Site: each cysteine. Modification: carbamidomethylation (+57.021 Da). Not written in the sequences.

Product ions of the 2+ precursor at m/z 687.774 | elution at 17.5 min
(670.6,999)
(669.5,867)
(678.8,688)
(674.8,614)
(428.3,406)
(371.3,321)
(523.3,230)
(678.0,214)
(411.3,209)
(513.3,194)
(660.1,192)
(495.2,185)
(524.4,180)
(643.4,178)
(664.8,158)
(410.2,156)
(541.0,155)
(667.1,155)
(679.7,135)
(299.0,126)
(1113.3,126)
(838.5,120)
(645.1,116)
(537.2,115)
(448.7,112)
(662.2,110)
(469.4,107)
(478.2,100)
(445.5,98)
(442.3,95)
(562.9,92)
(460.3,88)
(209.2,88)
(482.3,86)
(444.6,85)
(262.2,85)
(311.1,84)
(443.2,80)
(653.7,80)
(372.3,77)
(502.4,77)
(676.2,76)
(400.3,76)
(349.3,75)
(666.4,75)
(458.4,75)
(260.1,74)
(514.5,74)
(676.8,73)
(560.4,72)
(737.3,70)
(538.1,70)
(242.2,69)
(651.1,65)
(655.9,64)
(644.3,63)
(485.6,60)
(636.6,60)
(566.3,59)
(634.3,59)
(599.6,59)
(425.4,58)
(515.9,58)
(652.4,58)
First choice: FNCDTAECTTR
Match probability: 0.60
Competing matches: other (prob. 0.40)
Fragment assignments: b2 at 262.2, b4 or y4 at 537.2, y5 at 666.4, p-H2O++ at 678.8, y6 at 737.3, y7 or b7 at 838.5, y9 at 1113.3

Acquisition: Derived from Verticillium longisporum. Sample conditions: strain: Vl43; material: culture supernatant (exoproteome); medium: simulated xylem medium; time: 4 days in test medium after 4 days pre-culture. Protease used: trypsin. Fragmentation was carried out by CID, with LTQ Orbitrap Velos as the instrument. MS2 resolution: low (0.5 m/z tolerance).